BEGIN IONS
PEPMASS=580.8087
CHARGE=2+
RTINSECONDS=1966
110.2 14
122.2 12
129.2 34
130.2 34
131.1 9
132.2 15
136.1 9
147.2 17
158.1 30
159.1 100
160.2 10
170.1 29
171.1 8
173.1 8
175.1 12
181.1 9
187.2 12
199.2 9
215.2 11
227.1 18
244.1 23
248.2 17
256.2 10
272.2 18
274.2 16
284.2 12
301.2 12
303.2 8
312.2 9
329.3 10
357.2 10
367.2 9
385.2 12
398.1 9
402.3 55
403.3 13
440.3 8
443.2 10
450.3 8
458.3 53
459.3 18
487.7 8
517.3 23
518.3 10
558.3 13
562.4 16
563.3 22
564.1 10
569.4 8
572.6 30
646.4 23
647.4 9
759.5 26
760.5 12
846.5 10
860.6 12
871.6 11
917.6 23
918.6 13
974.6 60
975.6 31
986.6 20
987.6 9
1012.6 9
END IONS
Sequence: WGGTLEDVRK
Confidence in the match: 0.99
Mods: none; Molecular formula: C51H81N15O16; Mass error: +3.7 ppm; Share of listed intensity explained: 40%; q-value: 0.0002; Protein match: Uncharacterized protein (Tb03.30P12.300, Q57ZE2); Protein positions: 84-93; Organism: Trypanosoma brucei; Observed mass: 1159.603 Da; Order not fixed by the main ion series: none
Fragment annotation: 974.6 y9 | 402.3 y3 | 130.2 y1-NH3 | 129.2 y1-H2O | 975.6 y9 13C | 759.5 y6 | 244.1 b2 | 917.6 y8 | 646.4 y5 | 517.3 y4 | 986.6 a9 | 147.2 y1 | 403.3 y3 13C | 918.6 y8 13C | 301.2 b3 | 760.5 y6 13C | 860.6 y7 | 518.3 y4 13C | 647.4 y5 13C | 303.2 y2

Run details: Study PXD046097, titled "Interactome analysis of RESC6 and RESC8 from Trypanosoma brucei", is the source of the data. The sample under study is from Trypanosoma brucei. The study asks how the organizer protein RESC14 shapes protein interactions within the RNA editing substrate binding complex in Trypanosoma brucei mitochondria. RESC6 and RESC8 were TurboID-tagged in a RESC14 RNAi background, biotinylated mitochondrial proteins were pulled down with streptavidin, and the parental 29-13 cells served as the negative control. Digestion was done with trypsin. Instrument and fragmentation method: Orbitrap Fusion Lumos, HCD. MS2 resolution: low (0.5 m/z tolerance).